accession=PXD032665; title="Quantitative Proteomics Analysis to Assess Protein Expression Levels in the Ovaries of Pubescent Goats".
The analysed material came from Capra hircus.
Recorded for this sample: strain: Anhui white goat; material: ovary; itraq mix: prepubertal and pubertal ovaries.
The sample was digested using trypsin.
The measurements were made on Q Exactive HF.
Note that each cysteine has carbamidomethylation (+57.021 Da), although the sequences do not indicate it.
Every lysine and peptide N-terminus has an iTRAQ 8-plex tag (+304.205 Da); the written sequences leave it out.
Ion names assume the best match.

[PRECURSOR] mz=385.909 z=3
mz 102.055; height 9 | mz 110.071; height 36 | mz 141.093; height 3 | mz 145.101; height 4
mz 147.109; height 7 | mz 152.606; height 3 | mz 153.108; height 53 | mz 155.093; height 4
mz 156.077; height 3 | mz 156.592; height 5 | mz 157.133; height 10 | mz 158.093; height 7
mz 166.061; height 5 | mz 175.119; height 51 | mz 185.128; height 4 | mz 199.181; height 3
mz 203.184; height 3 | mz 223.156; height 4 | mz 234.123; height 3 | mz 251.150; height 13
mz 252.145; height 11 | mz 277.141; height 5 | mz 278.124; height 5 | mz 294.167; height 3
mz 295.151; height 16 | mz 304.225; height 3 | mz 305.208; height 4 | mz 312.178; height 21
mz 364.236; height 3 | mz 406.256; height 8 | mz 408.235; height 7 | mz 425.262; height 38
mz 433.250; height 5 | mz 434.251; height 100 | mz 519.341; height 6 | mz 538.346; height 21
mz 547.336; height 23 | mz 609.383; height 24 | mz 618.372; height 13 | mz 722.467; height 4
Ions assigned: 175.119: y1 +R, 312.178: y2 +H, 156.592: y2^2, 425.262: y3 +L, 538.346: y4 +I, 609.383: y5 +A, 722.467: y6 +I, 434.251: b1 +E, 547.336: b2 +I, 618.372: b3 +A, 158.093: y1-NH3, 294.167: y2-H2O, 295.151: y2-NH3, 408.235: y3-NH3, 406.256: a1, 519.341: a2, 157.133: internal IA-CO, 185.128: internal IA, 223.156: internal LH-CO, 251.150: internal LH, 364.236: internal ILH, 102.055: E immonium, 110.071: H immonium
Likeliest peptide: EIAILHR
How sure: very strong
Could also be: n/a
Molecular formula: C45[13C]7H90N15[15N]O13
Cleavages seen: 6 of 6
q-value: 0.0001
Taxon: Capra hircus